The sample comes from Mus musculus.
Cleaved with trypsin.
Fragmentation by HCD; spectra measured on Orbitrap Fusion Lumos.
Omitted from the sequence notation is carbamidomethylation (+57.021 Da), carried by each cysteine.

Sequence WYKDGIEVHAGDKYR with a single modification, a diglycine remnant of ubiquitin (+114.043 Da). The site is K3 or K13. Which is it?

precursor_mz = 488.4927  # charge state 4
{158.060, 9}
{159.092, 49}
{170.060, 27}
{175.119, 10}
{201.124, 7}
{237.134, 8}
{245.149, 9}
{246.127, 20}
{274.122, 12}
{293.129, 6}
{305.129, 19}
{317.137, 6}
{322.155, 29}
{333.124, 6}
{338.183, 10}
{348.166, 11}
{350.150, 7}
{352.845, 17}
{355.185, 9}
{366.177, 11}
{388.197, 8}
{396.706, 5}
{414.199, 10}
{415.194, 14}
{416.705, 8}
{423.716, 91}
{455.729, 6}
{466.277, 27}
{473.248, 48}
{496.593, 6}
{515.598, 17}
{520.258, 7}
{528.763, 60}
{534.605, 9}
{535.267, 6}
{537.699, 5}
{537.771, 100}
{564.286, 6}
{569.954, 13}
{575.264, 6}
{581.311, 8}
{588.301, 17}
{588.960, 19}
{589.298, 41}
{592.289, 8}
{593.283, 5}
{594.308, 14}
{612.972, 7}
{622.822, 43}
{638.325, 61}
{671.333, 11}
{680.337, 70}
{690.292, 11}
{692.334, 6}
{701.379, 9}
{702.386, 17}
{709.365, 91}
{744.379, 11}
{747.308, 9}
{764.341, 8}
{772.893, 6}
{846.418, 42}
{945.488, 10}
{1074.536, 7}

A fit to y7²⁺ at 423.716, y9²⁺ at 537.771 and y6 at 709.365 is obtained with K3 and not with K13. K3 is the modified position, so the peptide reads WYK(+114.04)DGIEVHAGDKYR.

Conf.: 99%
Peak annotations: y1 175.12 | y2 338.18 | y3 466.28 | y4 581.31 | y5 638.33 | y6 709.37 | y6²⁺ 355.19 | y7 846.42 | y7²⁺ 423.72 | y8 945.49 | y8²⁺ 473.25 | y9 1074.54 | y9²⁺ 537.77 | y10²⁺ 594.31 | y11²⁺ 622.82 | y12²⁺ 680.34 | y13³⁺ 534.61 | y14³⁺ 588.96 | b2 350.15 | b3 592.29 | b5 764.34 | y6-NH3 692.33 | y9-H2O²⁺ 528.76 | y12-H2O²⁺ 671.33 | b3-NH3 575.26 | b4-NH3 690.29 | b5-NH3 747.31 | a2 322.16 | a3 564.29 | VH internal 237.13 | EVH-H2O internal 348.17 | EVH internal 366.18 | K(+114.04)DG internal 415.19 | imm. W 159.09